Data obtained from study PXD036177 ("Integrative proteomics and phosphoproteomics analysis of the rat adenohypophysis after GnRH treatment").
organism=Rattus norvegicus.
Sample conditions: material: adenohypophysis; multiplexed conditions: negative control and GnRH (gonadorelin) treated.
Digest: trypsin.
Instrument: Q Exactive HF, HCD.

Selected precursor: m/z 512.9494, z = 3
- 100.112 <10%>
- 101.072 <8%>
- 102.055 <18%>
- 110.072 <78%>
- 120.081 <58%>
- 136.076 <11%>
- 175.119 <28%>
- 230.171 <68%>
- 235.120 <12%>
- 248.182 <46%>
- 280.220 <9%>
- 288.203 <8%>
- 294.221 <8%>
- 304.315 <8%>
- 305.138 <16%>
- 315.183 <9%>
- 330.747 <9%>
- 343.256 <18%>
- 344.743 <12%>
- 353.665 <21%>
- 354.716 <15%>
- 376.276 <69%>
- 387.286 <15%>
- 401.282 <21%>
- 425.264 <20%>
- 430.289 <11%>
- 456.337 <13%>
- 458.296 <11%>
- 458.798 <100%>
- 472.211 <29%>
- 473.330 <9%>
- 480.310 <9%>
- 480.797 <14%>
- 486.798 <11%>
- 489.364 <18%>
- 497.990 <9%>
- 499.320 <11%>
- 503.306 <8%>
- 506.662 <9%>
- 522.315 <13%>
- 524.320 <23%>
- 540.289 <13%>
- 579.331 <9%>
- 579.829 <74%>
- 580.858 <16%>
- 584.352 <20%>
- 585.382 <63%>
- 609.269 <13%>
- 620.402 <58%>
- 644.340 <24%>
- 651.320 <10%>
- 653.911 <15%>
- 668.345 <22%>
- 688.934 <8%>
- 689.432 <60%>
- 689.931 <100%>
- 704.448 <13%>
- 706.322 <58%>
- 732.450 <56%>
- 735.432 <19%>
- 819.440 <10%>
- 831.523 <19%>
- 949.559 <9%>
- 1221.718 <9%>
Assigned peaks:
102.055: imm(E)
110.072: imm(H)
120.081: imm(F)
175.119: y1
230.171: whole tag
305.138: y4++
343.256: b1
353.665: y5++
456.337: b2
472.211: y3
524.320: b7-H2O++
585.382: b3
609.269: y4
706.322: y5
732.450: b4
831.523: b5
Top hit: (tmt)-LLEFVPHHC(cam)R
Reliability: 99%
Competing matches: none in contention
Chemical formula: C67[13C]4H110N19[15N]O16S | Precursor mass error: +1.9 ppm | Share of listed intensity explained: 36% | Organism: Rattus norvegicus | Observed mass: 1535.826 Da | Order not fixed by the main ion series: H8-C9